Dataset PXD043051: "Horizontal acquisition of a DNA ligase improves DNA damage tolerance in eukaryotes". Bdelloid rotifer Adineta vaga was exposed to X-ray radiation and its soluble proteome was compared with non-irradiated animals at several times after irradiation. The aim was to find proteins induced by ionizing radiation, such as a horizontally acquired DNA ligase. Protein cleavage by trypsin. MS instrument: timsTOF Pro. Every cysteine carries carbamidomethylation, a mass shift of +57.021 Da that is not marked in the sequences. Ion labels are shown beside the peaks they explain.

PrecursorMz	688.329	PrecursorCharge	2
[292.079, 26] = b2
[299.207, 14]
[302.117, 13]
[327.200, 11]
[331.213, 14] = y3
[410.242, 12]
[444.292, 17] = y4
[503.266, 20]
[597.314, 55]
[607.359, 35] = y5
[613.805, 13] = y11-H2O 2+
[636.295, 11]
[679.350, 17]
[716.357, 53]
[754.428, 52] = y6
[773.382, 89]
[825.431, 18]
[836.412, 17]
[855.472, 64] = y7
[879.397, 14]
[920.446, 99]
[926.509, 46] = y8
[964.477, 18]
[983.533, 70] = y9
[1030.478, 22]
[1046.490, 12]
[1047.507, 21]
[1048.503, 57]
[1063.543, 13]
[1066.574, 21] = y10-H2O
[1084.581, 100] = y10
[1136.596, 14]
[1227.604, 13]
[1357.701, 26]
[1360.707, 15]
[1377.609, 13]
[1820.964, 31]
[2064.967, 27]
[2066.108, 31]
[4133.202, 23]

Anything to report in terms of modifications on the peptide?
No modifications to list.

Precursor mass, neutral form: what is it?
By the relation M = (m/z − 1.00728) × 2, M is 1374.643 Da.

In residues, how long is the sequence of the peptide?
12 residues long.

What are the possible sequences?
MCTGATFYIVGR [99%]
Probably co-isolated: GVGLQFGPDVTER (2+, m/z 687.86): 716.36 y6; 773.38 y7; 920.45 y8; 1048.50 y9